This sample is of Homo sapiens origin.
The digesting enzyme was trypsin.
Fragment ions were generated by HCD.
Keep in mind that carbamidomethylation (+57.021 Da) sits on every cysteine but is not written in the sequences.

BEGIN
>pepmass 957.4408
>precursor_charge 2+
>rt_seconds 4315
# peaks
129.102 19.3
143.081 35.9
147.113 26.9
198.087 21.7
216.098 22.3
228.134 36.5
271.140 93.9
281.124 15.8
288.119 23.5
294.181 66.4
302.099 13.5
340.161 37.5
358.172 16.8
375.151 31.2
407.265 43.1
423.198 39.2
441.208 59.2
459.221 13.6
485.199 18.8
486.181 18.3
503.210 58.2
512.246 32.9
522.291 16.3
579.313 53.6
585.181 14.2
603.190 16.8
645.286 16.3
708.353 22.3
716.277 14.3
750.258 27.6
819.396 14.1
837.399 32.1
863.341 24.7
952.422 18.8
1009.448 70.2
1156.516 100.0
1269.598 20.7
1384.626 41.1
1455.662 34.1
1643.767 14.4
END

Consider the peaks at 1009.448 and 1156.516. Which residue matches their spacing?
The gap is 147.068, which matches phenylalanine (F), residue mass 147.068.

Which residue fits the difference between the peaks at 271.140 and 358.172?
The interval measures 87.032 and matches serine (S), residue mass 87.032.

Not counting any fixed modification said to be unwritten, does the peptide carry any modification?
Yes. To be listed: carbamylation on the N-terminus.

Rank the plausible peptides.
1. (+43.01)-VQSTADIFGDEEGDLFK, 0.99

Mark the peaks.
129.102 y1-H2O | 143.081 b1 | 147.113 y1 | 198.087 int(QS-H2O) | 216.098 int(QS) | 271.140 b2 | 288.119 int(TAD) | 294.181 y2 | 302.099 int(GDE) | 340.161 b3-H2O | 358.172 b3 | 375.151 int(STAD) | 407.265 y3 | 441.208 b4-H2O | 459.221 b4 | 512.246 b5-H2O | 522.291 y4 | 579.313 y5 | 645.286 b6 | 708.353 y6 | 819.396 y7-H2O | 837.399 y7 | 952.422 y8 | 1009.448 y9 | 1156.516 y10 | 1269.598 y11 | 1384.626 y12 | 1455.662 y13

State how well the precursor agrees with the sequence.
With a calculated m/z of 957.4418, the error comes to -1.0 ppm.

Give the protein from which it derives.
WASH complex subunit 2A (WASHC2A, Q641Q2), residues 476 to 492; number of other genes with the same peptide: 1.